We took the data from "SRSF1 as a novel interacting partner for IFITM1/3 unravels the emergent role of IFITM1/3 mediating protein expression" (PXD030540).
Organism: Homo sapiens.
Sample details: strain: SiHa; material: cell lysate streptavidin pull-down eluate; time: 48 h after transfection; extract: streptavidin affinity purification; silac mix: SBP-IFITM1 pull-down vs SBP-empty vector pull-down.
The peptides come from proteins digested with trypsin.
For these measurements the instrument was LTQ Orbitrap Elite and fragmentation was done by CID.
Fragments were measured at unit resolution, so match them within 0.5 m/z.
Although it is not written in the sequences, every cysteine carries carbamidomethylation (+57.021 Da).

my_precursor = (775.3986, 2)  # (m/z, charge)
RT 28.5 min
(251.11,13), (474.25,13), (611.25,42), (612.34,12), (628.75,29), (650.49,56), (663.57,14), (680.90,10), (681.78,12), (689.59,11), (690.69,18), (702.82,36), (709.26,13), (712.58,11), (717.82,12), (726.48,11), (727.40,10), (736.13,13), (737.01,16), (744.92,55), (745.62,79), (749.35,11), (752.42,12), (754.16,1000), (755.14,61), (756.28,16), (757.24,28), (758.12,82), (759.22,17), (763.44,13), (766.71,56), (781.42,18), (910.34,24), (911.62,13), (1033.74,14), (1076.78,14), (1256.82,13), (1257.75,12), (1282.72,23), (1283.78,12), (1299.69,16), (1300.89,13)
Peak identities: y5 at 611.25, y11²⁺ at 650.49, y8 at 910.34, y11-NH3 at 1282.72, y11-NH3 isotope at 1283.78
Sequence: LHSMK(carb)EGIHAQQK, very low
Neutral mass: 1548.783 Da